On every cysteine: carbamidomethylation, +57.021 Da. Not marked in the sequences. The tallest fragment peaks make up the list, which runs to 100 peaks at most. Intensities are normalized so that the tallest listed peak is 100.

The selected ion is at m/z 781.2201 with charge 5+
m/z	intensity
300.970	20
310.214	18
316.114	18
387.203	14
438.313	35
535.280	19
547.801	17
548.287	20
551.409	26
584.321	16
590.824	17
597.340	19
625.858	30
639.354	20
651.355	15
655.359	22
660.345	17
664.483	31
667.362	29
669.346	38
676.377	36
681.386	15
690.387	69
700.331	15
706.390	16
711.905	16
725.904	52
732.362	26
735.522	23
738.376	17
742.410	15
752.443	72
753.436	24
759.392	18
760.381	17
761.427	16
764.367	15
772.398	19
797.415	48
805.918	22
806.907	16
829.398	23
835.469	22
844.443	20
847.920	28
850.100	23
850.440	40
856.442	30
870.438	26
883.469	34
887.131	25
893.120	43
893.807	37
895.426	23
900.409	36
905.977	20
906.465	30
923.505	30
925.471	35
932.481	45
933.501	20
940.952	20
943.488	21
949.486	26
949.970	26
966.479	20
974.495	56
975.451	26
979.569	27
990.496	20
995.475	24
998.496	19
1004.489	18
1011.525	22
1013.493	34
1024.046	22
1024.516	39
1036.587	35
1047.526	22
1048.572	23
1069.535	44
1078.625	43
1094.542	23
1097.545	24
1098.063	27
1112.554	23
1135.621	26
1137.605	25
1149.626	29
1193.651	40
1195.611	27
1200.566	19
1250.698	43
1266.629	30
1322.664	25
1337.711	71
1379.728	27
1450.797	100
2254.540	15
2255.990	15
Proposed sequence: DAIKPNLMQTLEGTPVFVHAGPFANIAHGNSSIIADR
Certainty: 0.90
Modified residues: none
Monoisotopic mass: 3900.9945 Da
Explained intensity: 24%
Backbone bonds with an ion: 15 of 36
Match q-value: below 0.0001
Protein match: C-1-tetrahydrofolate synthase, cytoplasmic (MTHFD1, P11586)
Position in protein: 617-653
Species: Homo sapiens
Measured neutral mass: 3901.064 Da
Stretches of unproven order: D1-N6, T10-L11, G13-T14, P15-V16, G21-A27, G29-N30, S31-R37
Marked peaks:
* 535.280 = y10++
* 548.287 = b10-NH3++
* 639.354 = b6
* 669.346 = b12-NH3++
* 752.443 = b7
* 761.427 = y7
* 797.415 = y23+++
* 850.100 = y25+++
* 850.440 = y25+++ 13C
* 870.438 = y17++
* 883.469 = b8
* 893.120 = y26+++
* 905.977 = y18++
* 932.481 = y9
* 974.495 = y19++
* 1011.525 = b9
* 1024.046 = y20++
* 1069.535 = y10
* 1097.545 = y21++
* 1195.611 = y23++

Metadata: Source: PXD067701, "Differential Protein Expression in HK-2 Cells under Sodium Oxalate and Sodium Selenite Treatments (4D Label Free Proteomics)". Taxon: Homo sapiens. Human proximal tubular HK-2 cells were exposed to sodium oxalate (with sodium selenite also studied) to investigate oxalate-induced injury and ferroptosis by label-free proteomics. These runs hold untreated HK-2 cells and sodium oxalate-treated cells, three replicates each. Digestion was done with trypsin. Tandem mass spectra were obtained on Q Exactive by means of HCD fragmentation.